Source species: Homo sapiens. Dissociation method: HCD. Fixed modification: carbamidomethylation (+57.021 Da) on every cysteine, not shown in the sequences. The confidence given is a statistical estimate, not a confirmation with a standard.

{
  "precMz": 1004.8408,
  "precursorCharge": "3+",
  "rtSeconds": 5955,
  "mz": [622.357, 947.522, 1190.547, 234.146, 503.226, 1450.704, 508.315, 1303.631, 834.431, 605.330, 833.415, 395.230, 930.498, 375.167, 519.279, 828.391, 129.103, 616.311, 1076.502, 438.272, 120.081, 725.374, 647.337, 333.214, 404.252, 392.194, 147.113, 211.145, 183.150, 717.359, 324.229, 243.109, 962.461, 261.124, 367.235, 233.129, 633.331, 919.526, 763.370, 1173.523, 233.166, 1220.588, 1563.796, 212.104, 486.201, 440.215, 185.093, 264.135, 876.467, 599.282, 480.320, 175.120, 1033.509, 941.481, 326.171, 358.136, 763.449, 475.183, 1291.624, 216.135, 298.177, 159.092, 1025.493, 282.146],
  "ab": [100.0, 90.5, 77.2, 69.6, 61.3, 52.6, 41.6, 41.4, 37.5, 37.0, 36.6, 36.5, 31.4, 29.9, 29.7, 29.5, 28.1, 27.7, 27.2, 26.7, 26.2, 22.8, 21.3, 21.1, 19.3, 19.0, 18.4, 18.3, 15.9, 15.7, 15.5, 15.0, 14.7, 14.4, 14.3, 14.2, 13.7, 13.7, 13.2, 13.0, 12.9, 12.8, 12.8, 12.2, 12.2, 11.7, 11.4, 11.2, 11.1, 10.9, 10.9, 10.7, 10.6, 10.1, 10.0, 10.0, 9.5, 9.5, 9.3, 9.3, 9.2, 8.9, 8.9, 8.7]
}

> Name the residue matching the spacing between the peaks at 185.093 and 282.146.
The observed gap, 97.053, agrees with the residue mass of proline (P), 97.053.

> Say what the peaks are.
147.113	y1 +K
234.146	y2 +S
333.214	y3 +V
404.252	y4 +A
519.279	y5 +D
647.337	y6 +Q
833.415	y7 +W
962.461	y8 +E
1076.502	y9 +N
1190.547	y10 +N
1303.631	y11 +I
1450.704	y12 +F
1563.796	y13 +L
1033.509	y17++
185.093	b2 +PS
282.146	b3 +P
395.230	b4 +I
508.315	b5 +L
622.357	b6 +N
834.431	b8 +PD
947.522	b9 +I
129.103	y1-H2O
216.135	y2-H2O
1173.523	y10-NH3
264.135	b3-H2O
605.330	b6-NH3
930.498	b9-NH3
367.235	a4
480.320	a5
919.526	a9
183.150	internal-PI-CO
211.145	internal-PI
212.104	internal-NP
233.129	internal-PY-CO
243.109	internal-NQ
261.124	internal-PY
298.177	internal-SPI
324.229	internal-PIL
326.171	internal-PDI
358.136	internal-NNE
375.167	internal-PYN
438.272	internal-PILN
440.215	internal-LNPD
503.226	internal-PYNQ
616.311	internal-PYNQL
120.081	immonium F
159.092	immonium W

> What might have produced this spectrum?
{"PSPILNPDIPYNQLFINNEWQDAVSK": "99%"}